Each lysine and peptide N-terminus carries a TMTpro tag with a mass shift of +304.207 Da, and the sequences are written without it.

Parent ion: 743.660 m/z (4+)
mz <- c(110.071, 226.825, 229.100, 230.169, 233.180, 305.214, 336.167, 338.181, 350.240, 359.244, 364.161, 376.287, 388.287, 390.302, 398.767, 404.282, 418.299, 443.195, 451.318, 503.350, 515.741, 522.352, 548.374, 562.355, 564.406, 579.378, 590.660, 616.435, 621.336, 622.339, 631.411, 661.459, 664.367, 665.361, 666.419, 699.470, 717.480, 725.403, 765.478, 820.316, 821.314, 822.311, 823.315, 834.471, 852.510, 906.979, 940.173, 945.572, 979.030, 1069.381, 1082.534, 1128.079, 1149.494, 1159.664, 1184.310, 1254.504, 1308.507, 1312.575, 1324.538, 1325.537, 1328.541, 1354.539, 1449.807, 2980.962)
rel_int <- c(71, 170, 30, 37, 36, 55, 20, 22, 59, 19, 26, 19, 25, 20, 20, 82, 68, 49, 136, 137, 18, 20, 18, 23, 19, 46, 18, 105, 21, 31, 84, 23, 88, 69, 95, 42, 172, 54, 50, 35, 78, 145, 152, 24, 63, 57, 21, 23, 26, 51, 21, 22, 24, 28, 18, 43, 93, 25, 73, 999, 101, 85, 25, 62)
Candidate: VVITPMVDPEHPLSHYSVSQK [0.99]
Intensity explained: 30% | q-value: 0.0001 | Protein match: Cystathionine beta-synthase (Bd3796, Q6MGX3) | Taxon: Bdellovibrio bacteriovorus | Neutral mass: 2970.611 Da
Annotation: y1 = 451.318 | y2 = 579.378 | y4 = 765.478 | y5 = 852.510 | y10 = 1449.807 | y10++ = 725.403 | y13++ = 906.979 | y17++ = 1128.079 | b1 = 404.282 | b2 = 503.350 | b3 = 616.435 | b4 = 717.480 | b6 = 945.572 | b8 = 1159.664 | b15++ = 979.030 | y2-NH3 = 562.355 | b4-H2O = 699.470 | a1 = 376.287 | int. LSH = 338.181 | int. PEH = 364.161 | int. PMVD = 443.195 | H immonium = 110.071 | whole tag = 305.214

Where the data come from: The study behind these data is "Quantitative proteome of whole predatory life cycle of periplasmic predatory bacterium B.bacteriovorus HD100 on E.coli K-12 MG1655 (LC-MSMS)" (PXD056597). The sample was prepared from Bdellovibrio bacteriovorus HD100. Sample details: strain: HD100 and K-12 MG1655; material: cell pellet; genotype: wild type; medium: Ca/HEPES buffer. Proteins were proteolysed with trypsin. Acquisition was done on Orbitrap Fusion Lumos.